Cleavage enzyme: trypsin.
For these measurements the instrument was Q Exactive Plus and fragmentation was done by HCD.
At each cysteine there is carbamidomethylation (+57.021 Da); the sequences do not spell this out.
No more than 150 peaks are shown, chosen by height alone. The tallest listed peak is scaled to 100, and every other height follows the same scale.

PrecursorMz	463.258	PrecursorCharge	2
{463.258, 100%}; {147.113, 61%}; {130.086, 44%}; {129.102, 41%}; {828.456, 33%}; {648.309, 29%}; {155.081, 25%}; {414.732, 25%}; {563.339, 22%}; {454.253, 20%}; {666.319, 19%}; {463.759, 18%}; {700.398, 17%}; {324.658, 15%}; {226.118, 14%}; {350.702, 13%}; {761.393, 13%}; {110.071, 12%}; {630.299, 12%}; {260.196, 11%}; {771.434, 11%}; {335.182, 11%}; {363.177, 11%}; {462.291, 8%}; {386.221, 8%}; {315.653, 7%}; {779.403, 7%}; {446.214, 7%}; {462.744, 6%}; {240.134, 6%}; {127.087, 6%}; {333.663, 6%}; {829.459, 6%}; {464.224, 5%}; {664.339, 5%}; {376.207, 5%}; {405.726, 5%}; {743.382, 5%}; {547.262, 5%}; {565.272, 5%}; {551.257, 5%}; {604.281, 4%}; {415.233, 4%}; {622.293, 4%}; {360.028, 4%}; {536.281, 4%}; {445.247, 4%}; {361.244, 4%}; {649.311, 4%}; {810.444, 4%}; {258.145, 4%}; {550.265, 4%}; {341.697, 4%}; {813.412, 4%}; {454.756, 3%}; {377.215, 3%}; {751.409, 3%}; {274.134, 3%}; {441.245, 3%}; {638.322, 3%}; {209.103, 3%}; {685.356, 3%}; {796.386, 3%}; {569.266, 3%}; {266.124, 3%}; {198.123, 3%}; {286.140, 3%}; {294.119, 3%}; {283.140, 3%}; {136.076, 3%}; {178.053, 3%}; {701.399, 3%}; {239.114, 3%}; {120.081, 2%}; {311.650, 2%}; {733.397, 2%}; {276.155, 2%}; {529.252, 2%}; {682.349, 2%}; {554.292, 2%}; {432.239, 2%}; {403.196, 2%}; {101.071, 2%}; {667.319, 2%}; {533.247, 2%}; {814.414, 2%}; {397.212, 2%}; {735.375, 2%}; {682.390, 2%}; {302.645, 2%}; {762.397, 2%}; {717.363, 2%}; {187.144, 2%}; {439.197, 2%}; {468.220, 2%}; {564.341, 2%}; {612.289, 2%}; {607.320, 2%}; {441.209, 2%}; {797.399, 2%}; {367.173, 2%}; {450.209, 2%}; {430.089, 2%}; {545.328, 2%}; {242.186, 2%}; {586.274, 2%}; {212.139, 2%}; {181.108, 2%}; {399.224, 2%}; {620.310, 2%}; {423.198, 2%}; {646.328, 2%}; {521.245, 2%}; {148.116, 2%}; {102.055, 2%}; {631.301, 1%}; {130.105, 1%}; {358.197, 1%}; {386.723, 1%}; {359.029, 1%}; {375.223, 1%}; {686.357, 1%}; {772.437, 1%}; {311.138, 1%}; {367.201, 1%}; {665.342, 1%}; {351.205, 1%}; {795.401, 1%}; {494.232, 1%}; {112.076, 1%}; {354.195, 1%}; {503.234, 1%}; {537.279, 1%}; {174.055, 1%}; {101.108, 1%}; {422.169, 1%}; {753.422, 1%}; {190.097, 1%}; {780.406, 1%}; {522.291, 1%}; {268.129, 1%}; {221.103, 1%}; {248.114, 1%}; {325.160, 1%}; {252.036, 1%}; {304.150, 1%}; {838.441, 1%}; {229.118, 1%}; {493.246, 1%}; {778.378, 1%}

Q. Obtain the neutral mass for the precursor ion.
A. Neutral mass: 924.501 Da; formula: (m/z − 1.00728) × 2.

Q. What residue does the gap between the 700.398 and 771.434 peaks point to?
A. The residue matching the gap of 71.036 is alanine (A), residue mass 71.037.

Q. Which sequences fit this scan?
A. PGAHTTTIK
Estimated probability: 99%
Competing matches: none close

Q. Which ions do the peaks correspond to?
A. 101.108 -> immonium K, 110.071 -> immonium H, 127.087 -> a2, 129.102 -> y1-18, 130.086 -> y1-17, 130.105 -> y1-18 iso1, 147.113 -> y1, 148.116 -> y1 iso1, 155.081 -> b2, 181.108 -> internal AH-28, 198.123 -> a3, 209.103 -> internal AH, 221.103 -> internal HT-18, 226.118 -> b3, 239.114 -> internal HT, 242.186 -> y2-18, 260.196 -> y2, 266.124 -> internal GAH, 274.134 -> b6-18(2+), 283.140 -> b6(2+), 286.140 -> internal TTT-18, 304.150 -> internal TTT, 324.658 -> b7-18(2+), 325.160 -> b7-18(2+) iso1, 333.663 -> b7(2+), 335.182 -> a4, 341.697 -> y6-18(2+), 350.702 -> y6(2+), 351.205 -> y6(2+) iso1, 361.244 -> y3, 363.177 -> b4, 367.173 -> internal GAHT, 386.221 -> y7(2+), 386.723 -> y7(2+) iso1, 405.726 -> y8-18(2+), 414.732 -> y8(2+), 415.233 -> y8(2+) iso1, 441.209 -> internal HTTT, 446.214 -> b5-18, 454.253 -> p-18(2+), 454.756 -> p-18(2+) iso1, 463.258 -> p(2+), 463.759 -> p(2+) iso1, 537.279 -> a6, 545.328 -> y5-18, 547.262 -> b6-18, 563.339 -> y5, 564.341 -> y5 iso1, 565.272 -> b6, 638.322 -> a7, 648.309 -> b7-18, 649.311 -> b7-18 iso1, 666.319 -> b7, 667.319 -> b7 iso1, 682.390 -> y6-18, 700.398 -> y6, 701.399 -> y6 iso1, 751.409 -> a8, 753.422 -> y7-18, 761.393 -> b8-18, 762.397 -> b8-18 iso1, 771.434 -> y7, 772.437 -> y7 iso1, 779.403 -> b8, 780.406 -> b8 iso1, 810.444 -> y8-18, 828.456 -> y8, 829.459 -> y8 iso1

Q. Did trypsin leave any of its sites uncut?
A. None were missed.